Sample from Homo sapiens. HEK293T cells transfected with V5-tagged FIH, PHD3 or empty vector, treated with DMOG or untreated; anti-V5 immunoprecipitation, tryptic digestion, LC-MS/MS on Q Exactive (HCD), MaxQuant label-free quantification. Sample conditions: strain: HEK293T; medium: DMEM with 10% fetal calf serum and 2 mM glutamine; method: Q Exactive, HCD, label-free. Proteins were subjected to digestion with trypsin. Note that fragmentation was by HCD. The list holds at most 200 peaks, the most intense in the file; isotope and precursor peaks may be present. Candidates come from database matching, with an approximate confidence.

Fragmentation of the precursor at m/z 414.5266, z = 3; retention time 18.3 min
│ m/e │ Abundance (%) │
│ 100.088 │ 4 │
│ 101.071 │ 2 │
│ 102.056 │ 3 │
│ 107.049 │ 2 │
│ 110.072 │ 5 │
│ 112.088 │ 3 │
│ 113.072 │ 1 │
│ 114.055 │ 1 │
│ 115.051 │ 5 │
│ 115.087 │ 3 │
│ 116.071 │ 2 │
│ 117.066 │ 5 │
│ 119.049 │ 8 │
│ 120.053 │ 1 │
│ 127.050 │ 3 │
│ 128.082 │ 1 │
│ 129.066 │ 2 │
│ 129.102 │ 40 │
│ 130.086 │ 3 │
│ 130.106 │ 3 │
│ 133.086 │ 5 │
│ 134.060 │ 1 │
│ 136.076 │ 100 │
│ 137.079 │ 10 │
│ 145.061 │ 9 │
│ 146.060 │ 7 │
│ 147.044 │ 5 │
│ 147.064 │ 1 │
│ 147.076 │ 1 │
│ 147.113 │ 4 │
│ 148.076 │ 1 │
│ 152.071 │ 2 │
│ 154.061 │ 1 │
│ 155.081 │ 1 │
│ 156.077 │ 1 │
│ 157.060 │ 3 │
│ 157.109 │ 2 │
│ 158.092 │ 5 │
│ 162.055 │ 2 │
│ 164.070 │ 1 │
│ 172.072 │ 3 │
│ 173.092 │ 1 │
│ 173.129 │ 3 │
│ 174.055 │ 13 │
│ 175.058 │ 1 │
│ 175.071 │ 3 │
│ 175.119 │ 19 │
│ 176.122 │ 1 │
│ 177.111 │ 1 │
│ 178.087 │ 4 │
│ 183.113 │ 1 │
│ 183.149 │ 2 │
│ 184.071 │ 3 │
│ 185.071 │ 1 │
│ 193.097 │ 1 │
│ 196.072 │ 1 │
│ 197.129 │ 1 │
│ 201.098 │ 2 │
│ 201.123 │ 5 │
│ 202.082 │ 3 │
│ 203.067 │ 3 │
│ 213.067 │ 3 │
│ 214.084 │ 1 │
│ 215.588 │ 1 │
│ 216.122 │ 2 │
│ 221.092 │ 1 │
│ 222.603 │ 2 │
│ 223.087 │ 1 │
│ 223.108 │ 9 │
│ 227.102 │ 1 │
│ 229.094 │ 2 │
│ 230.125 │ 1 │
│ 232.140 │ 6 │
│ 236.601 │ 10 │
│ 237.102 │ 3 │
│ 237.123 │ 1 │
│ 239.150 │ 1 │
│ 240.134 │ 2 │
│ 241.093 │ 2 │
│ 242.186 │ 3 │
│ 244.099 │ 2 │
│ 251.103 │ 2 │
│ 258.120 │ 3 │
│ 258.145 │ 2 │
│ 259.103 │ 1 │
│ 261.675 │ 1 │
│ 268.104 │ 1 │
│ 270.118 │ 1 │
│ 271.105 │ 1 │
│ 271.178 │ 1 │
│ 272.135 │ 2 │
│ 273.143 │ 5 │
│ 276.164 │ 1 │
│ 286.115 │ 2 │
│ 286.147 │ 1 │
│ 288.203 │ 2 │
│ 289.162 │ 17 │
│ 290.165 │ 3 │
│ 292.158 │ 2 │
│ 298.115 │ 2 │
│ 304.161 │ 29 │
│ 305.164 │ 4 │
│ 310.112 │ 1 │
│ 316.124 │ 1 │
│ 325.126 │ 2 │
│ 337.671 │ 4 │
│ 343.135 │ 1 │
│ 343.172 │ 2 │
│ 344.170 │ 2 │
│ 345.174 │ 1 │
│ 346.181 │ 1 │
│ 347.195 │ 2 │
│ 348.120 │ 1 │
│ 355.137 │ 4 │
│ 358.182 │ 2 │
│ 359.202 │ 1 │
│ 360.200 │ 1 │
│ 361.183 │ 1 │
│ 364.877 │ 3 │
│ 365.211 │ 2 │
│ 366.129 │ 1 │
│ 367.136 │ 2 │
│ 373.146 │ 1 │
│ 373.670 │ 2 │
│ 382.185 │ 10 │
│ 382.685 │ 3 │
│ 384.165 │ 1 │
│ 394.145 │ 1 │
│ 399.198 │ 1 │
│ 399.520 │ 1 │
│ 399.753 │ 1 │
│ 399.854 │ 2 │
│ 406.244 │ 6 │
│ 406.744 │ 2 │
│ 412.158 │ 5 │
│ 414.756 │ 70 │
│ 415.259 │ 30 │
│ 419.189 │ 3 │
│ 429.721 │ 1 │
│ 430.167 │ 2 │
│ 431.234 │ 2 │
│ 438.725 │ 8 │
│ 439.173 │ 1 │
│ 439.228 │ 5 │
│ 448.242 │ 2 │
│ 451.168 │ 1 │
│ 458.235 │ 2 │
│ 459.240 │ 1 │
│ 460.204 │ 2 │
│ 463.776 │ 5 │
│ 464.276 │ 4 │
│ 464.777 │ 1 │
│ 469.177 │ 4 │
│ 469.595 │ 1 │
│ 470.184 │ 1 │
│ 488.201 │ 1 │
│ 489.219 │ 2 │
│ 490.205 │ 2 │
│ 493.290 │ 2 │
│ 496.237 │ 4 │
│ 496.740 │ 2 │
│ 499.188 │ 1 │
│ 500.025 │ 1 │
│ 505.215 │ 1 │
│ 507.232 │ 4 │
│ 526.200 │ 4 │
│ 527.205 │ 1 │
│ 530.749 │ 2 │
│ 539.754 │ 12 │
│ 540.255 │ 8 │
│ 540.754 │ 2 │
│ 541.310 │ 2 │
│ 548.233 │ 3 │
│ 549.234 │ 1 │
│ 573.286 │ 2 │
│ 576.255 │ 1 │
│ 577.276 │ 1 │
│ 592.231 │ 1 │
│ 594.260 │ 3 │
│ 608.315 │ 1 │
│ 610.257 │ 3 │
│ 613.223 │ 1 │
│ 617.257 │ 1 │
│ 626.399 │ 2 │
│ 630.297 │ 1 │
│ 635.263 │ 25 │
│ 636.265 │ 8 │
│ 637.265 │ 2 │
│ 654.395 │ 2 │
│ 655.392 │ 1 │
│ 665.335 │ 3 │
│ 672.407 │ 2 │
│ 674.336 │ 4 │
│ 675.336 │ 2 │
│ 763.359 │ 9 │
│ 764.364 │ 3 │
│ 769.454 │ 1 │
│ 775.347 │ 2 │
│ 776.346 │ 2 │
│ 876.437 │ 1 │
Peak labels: y1 175.12, y2 304.16, y3 419.19, y4 548.23, y5 635.26, y6 763.36, y6 2+ 382.19, y7 876.44, y7 2+ 438.73, y8 2+ 496.24, y9 2+ 539.75, b2 251.10, b3 366.13, y1-H2O 157.11, y1-NH3 158.09, y2-H2O 286.15, y5-H2O 617.26, y6-NH3 2+ 373.67, y7-H2O 2+ 429.72, y9-H2O 2+ 530.75, b3-H2O 348.12, a2 223.11, internal SD-CO 175.07, internal SD 203.07, internal IK 242.19, internal KSE 345.17, internal KSED 460.20, imm E 102.06, imm R-NH3 112.09, imm Y 136.08, imm Y isotope 137.08, y1 isotope 176.12, y2 isotope 305.16, y6 2+ isotope 382.69, y7 2+ isotope 439.23, y8 2+ isotope 496.74, y9 2+ isotope 540.26, y9 2+ 2nd isotope 540.75, y4 isotope 549.23, y5 isotope 636.27, y5 2nd isotope 637.27, y6 isotope 764.36
Shortlist:
  YSDIKSEDER, 99%
Mods: none | Monoisotopic mass: 1240.5572 Da | Error: +0.7 ppm | Share of listed intensity explained: 39% | Protein match: Zinc finger protein 609 (ZNF609, O15014) | Protein positions: 1149-1158 | Organism: Homo sapiens